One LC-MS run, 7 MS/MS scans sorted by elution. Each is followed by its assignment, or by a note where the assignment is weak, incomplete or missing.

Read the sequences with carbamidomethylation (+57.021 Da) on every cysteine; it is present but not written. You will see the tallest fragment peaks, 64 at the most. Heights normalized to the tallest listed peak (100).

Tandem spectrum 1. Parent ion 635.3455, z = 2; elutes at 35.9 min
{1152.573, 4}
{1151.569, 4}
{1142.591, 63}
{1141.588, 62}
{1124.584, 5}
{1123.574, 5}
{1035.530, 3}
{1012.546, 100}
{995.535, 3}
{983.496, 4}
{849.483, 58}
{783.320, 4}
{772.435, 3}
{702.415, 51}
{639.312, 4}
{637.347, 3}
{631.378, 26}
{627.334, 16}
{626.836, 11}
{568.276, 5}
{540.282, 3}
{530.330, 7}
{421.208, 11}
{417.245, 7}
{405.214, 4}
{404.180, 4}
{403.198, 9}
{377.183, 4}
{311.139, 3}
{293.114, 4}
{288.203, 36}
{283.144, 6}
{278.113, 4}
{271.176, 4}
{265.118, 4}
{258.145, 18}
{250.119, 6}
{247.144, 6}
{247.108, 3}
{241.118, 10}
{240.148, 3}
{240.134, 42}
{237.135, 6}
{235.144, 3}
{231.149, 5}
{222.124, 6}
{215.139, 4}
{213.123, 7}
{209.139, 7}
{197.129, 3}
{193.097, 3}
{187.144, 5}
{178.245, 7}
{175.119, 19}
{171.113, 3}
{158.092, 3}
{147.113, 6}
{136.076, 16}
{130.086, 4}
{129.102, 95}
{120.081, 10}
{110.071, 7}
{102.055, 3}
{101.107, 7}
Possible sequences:
#1 KEYFATLELR 99%
Chemical formula: C59H92N14O17 | Calculated monoisotopic mass: 1268.6765 Da | Precursor error: -0.0 ppm | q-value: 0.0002
Peak assignments: 175.119 y1 +R | 288.203 y2 +L | 417.245 y3 +E | 530.330 y4 +L | 631.378 y5 +T | 702.415 y6 +A | 849.483 y7 +F | 1012.546 y8 +Y | 1141.588 y9 +E | 258.145 b2 +KE | 421.208 b3 +Y | 568.276 b4 +F | 639.312 b5 +A | 158.092 y1-NH3 | 271.176 y2-NH3 | 1123.574 y9-H2O | 240.134 b2-H2O | 241.118 b2-NH3 | 403.198 b3-H2O | 404.180 b3-NH3 | 101.107 a1 | 540.282 a4 | 626.836 precursor-NH3(2+) | 187.144 internal-TL-CO | 197.129 internal-TL-H2O | 215.139 internal-TL | 265.118 internal-EY-CO | 283.144 internal-YF-CO | 293.114 internal-EY | 311.139 internal-YF | 102.055 immonium E | 120.081 immonium F | 136.076 immonium Y | 627.334 precursor-NH3(2+)+i | 1124.584 y9-H2O+i | 1142.591 y9+i

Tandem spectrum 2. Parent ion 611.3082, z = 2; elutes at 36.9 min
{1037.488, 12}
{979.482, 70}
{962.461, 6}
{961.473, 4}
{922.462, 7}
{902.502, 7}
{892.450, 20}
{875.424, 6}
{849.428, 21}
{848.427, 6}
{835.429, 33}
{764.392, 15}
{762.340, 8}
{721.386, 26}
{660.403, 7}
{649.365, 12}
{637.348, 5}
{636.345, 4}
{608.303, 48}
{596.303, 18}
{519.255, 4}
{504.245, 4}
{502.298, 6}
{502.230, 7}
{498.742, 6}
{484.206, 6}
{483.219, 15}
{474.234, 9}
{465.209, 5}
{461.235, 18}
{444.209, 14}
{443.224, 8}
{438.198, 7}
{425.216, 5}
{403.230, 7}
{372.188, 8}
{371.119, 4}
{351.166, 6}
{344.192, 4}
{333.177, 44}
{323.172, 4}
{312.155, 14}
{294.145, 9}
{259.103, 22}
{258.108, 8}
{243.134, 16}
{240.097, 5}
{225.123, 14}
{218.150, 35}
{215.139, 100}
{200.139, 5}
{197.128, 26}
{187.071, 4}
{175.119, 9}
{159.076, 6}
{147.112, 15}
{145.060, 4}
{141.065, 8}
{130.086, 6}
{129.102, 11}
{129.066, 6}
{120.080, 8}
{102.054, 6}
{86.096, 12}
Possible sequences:
#1 ELSGNLFQN[Deamidated]AK 98%
Chemical formula: C53H84N14O19 | Calculated monoisotopic mass: 1220.6037 Da | Precursor error: -1.5 ppm | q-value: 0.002 | Source protein: Cell surface protein (CUC04_01265, A0A2G9IEI3) | Protein positions: 477-487 | Organism: Prevotella intermedia
Peak assignments: 147.112 y1 +K | 218.150 y2 +A | 333.177 y3 +N[Deamidated] | 461.235 y4 +Q | 608.303 y5 +F | 721.386 y6 +L | 835.429 y7 +N | 892.450 y8 +G | 979.482 y9 +S | 243.134 b2 +EL | 129.102 y1-H2O | 130.086 y1-NH3 | 200.139 y2-H2O | 443.224 y4-H2O | 444.209 y4-NH3 | 875.424 y8-NH3 | 961.473 y9-H2O | 962.461 y9-NH3 | 225.123 b2-H2O | 312.155 b3-H2O | 483.219 b5-H2O | 484.206 b5-NH3 | 596.303 b6-H2O | 102.054 a1 | 215.139 a2 | 145.060 internal-SG | 159.076 internal-N[Deamidated]A-CO | 187.071 internal-N[Deamidated]A | 259.103 internal-SGN | 372.188 internal-LSGN | 504.245 internal-LFQN[Deamidated] | 86.096 immonium L/I | 120.080 immonium F

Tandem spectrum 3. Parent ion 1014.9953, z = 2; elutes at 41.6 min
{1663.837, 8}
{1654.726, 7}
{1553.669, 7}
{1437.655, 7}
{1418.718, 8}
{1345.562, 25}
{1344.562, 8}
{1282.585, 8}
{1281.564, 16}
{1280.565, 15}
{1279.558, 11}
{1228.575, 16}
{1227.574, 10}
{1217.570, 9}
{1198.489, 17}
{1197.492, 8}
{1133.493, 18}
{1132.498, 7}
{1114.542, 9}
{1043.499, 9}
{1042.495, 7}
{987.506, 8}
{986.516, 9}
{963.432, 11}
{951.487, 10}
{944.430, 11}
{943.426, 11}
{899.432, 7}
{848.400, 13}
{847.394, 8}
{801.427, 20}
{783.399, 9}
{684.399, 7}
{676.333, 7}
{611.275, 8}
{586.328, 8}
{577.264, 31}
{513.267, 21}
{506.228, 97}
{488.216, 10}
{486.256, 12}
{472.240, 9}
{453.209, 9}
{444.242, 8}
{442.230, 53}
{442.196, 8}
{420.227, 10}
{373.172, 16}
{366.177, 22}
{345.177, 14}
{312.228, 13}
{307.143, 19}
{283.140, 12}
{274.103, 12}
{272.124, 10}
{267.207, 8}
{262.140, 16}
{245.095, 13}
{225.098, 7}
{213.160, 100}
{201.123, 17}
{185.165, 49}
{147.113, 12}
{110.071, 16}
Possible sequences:
#1 DLHSGTFGGAVAN[Deamidated]PANVLCK 80%
#2 DLHSGTFGGAVANPAN[Deamidated]VLCK 5%
Positional isomers that this scan does not fully resolve.
Peak assignments for the leading candidate: 147.113 y1 +K | 307.143 y2 +C | 420.227 y3 +L | 801.427 y7 | 1418.718 y14 | 366.177 b3 +DLH | 453.209 b4 +S | 611.275 b6 +GT | 943.426 b10 | 1042.495 b11 +V | 899.432 y8-NH3 | 201.123 a2 | 110.071 immonium H | 944.430 b10+i

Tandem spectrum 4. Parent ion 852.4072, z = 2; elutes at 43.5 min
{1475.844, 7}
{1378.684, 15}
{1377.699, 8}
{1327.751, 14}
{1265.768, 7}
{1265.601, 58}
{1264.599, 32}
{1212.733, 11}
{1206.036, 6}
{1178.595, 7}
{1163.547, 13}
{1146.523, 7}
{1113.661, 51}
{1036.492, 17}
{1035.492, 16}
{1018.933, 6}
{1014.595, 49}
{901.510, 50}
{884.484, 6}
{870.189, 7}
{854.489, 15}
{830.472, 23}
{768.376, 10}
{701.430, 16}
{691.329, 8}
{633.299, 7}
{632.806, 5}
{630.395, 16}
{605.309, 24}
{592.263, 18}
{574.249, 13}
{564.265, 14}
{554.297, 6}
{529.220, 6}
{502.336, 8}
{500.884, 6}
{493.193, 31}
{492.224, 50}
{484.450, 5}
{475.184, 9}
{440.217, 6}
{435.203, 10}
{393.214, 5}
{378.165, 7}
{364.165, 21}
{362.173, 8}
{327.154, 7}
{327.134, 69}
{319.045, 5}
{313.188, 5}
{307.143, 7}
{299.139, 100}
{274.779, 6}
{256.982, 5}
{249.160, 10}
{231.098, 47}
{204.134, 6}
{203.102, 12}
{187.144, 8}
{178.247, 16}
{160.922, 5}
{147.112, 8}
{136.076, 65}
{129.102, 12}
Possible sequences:
#1 YYITQN[Ammonia-loss]GLYLGAGCK 70%
Peak assignments: 147.112 y1 +K | 307.143 y2 +C | 364.165 y3 +G | 435.203 y4 +A | 492.224 y5 +G | 605.309 y6 +L | 768.376 y7 +Y | 1035.492 y10 +N[Ammonia-loss]GL | 1163.547 y11 +Q | 1264.599 y12 +T | 632.806 y12(2+) | 1377.699 y13 +I | 327.134 b2 +YY | 440.217 b3 +I | 129.102 y1-H2O | 1146.523 y11-NH3 | 299.139 a2 | 136.076 immonium Y | 1036.492 y10+i

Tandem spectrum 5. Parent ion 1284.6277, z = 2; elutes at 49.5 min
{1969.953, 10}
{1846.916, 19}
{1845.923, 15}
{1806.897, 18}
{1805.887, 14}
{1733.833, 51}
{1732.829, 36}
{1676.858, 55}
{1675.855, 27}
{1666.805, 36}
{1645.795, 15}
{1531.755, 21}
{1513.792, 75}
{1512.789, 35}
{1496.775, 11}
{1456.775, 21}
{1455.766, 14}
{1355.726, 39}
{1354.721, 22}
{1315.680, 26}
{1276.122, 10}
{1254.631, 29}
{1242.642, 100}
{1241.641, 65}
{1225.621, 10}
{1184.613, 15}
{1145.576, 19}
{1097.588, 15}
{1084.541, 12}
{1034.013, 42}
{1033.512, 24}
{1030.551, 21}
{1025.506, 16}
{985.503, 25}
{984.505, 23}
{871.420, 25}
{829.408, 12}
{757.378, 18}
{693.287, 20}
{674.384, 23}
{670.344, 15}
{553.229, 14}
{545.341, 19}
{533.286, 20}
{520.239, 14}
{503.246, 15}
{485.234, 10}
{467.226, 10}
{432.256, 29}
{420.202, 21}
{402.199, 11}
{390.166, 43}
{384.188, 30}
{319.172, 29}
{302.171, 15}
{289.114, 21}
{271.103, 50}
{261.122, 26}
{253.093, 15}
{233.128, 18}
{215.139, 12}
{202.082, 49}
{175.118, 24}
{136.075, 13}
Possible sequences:
#1 NSSLTPYEYGTIGSLLNSHLMNR as its M+1 isotope 99%
Chemical formula: C111H175N31O37S | Calculated monoisotopic mass: 2566.2486 Da | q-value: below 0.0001
Peak assignments: 175.118 y1 +R | 420.202 y3 +MN | 533.286 y4 +L | 670.344 y5 +H | 757.378 y6 +S | 871.420 y7 +N | 984.505 y8 +L | 1097.588 y9 +L | 1184.613 y10 +S | 1241.641 y11 +G | 1354.721 y12 +I | 1455.766 y13 +T | 1512.789 y14 +G | 1675.855 y15 +Y | 202.082 b2 +NS | 289.114 b3 +S | 402.199 b4 +L | 503.246 b5 +T | 271.103 b3-H2O | 384.188 b4-H2O | 485.234 b5-H2O | 261.122 a3 | 302.171 internal-SLT | 390.166 internal-PYE | 553.229 internal-PYEY | 136.075 immonium Y | 985.503 y8+i | 1242.642 y11+i | 1355.726 y12+i | 1456.775 y13+i | 1513.792 y14+i | 1676.858 y15+i

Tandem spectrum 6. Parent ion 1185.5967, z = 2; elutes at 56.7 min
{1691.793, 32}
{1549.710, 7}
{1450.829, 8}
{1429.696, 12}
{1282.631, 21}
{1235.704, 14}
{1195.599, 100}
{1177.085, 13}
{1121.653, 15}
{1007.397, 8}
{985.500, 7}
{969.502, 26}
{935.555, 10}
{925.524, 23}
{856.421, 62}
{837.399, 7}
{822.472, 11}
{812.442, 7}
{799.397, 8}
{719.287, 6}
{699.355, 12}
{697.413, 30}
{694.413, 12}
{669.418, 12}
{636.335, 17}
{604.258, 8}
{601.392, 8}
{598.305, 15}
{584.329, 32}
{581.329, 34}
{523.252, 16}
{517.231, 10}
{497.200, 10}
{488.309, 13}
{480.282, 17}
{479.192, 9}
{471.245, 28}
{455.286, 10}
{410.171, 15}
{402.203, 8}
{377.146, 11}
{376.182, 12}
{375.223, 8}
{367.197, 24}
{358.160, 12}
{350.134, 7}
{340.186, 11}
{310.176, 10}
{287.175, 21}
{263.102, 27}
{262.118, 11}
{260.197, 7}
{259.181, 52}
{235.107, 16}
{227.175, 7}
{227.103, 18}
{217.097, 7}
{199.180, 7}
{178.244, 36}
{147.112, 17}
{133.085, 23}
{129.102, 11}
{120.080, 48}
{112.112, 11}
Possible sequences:
#1 [Delta:H(2)C(2)]-FIDDSDSNSKNSVLQITLGYK 90%
Calculated monoisotopic mass: 2369.1751 Da | Precursor error: +1.6 ppm | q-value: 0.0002 | Source protein: Outer membrane protein beta-barrel domain-containing protein (CTM62_11425, A0A2D3L9X3) | Protein positions: 179-199 | Organism: Prevotella intermedia
Peak assignments: 147.112 y1 +K | 310.176 y2 +Y | 367.197 y3 +G | 480.282 y4 +L | 581.329 y5 +T | 694.413 y6 +I | 822.472 y7 +Q | 935.555 y8 +L | 1121.653 y10 +SV | 1235.704 y11 +N | 1450.829 y13 +SK | 287.175 b2 +[Delta:H(2)C(2)]-FI | 402.203 b3 +D | 517.231 b4 +D | 604.258 b5 +S | 719.287 b6 +D | 1007.397 b9 +SNS | 129.102 y1-H2O | 259.181 a2 | 1177.085 precursor-NH3(2+) | 120.080 immonium F

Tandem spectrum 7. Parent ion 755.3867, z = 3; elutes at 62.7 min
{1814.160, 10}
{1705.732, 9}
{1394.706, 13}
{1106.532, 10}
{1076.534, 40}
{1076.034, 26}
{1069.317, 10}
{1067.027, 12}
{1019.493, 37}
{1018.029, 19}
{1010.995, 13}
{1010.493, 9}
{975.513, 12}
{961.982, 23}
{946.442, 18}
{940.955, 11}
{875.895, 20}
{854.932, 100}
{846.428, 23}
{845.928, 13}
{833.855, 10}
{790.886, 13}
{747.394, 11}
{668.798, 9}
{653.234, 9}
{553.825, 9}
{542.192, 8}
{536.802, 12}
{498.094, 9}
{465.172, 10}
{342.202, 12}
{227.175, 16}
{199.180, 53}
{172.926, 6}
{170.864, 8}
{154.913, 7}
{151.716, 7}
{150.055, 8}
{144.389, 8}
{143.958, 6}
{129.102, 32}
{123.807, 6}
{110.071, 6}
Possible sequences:
#1 ILDVDPFQVLDQEGVGQLIK with a calcium ion in place of two protons (+37.947 Da); the site is not settled 40%
Peak assignments: 854.932 y15(2+) | 961.982 y17(2+) +VD | 1019.493 y18(2+) +D | 1076.034 y19(2+) +L | 227.175 b2 +IL | 342.202 b3 +D | 129.102 y1-H2O | 845.928 y15-H2O(2+) | 1010.493 y18-H2O(2+) | 1067.027 y19-H2O(2+) | 199.180 a2 | 846.428 y15-H2O(2+)+i | 1010.995 y18-H2O(2+)+i | 1076.534 y19(2+)+i

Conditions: The sample was prepared from Prevotella intermedia ATCC 25611 = DSM 20706. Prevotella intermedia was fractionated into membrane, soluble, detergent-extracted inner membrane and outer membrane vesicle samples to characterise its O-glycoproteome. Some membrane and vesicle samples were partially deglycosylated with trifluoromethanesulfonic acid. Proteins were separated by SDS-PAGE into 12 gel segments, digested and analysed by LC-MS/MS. Experimental condition: strain: ATCC 25611. Enzyme: trypsin. For these measurements the instrument was Orbitrap Fusion Lumos.